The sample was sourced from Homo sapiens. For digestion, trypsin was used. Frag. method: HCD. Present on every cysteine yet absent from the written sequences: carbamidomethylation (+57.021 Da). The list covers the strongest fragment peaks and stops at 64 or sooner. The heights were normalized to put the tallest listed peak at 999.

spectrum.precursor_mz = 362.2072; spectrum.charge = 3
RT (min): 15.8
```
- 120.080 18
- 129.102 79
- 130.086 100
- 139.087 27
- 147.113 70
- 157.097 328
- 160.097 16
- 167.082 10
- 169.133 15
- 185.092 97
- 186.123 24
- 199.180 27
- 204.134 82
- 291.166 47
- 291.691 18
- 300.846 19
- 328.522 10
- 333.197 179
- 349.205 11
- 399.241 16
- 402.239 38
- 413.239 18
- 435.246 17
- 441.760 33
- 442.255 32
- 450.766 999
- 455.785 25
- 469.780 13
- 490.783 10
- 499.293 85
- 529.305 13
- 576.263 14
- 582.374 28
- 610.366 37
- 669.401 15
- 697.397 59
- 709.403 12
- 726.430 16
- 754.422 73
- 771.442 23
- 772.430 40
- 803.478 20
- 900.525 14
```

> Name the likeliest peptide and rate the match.
- SPPVRGSLSGK (0.99)

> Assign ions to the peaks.
147.113 → y1+ +K
204.134 → y2+ +G
291.166 → y3+ +S
803.478 → y8+
402.239 → y8++
900.525 → y9+ +P
450.766 → y9++
300.846 → y9+++
499.293 → y10++ +P
333.197 → y10+++
185.092 → b2+ +SP
129.102 → y1-H2O+
130.086 → y1-NH3+
186.123 → y2-H2O+
441.760 → y9-H2O++
442.255 → y9-NH3++
490.783 → y10-NH3++
167.082 → b2-H2O+
157.097 → a2+
610.366 → int. PVRGSL